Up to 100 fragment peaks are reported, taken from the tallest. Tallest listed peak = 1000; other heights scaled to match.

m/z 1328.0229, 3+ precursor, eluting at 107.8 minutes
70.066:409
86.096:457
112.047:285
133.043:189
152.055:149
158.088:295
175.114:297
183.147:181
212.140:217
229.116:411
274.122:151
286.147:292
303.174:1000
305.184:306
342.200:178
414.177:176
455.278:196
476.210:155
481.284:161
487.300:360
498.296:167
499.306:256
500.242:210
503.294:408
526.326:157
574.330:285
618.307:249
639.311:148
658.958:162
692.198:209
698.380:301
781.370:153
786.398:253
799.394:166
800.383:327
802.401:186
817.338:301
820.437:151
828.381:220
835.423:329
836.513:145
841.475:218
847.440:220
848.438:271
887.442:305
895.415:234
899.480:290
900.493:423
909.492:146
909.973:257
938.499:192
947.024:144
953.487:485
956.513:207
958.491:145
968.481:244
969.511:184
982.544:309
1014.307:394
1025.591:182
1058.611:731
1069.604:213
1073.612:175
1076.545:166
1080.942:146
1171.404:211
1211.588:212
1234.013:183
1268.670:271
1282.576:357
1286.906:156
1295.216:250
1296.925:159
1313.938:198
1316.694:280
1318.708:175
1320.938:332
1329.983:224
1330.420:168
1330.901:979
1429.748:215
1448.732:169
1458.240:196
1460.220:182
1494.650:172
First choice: LLLDLAEMGLPTATEALDPISPQYLQDLISWSAIGAR
Conf.: 90%
Other contenders: none
Matched intensity: 26% | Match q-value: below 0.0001 | From protein: Phospho-2-dehydro-3-deoxyheptonate aldolase (aroF-I, Q88KG6) | Residues: 142-178 | Organism: Pseudomonas putida | Measured neutral mass: 3981.047 Da | Order taken from the database: L1-D4, L5-M8, P11-S21, P22-L25, Q26-D27, S30-W31, A33-I34, G35-R37
Assignments:
303.17,y3
487.30,y5
574.33,y6
847.44,y8
1073.61,y10
1316.69,y12
909.49,y16++
455.28,b4
899.48,b8
956.51,b9
1069.60,b10
286.15,y3-NH3
900.49,y16-H2O++
1448.73,y27-NH3++
938.50,b9-H2O
342.20,internal LLD
476.21,internal SPQY
70.07,imm. P
86.10,imm. L/I

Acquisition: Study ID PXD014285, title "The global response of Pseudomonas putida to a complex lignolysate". The analysed material came from Pseudomonas putida KT2440. Sample conditions: strain: KT2440; material: cell pellet; time: 10 hours. Proteins were digested with trypsin. Note that the instrument was 6550 iFunnel Q-TOF LC/MS.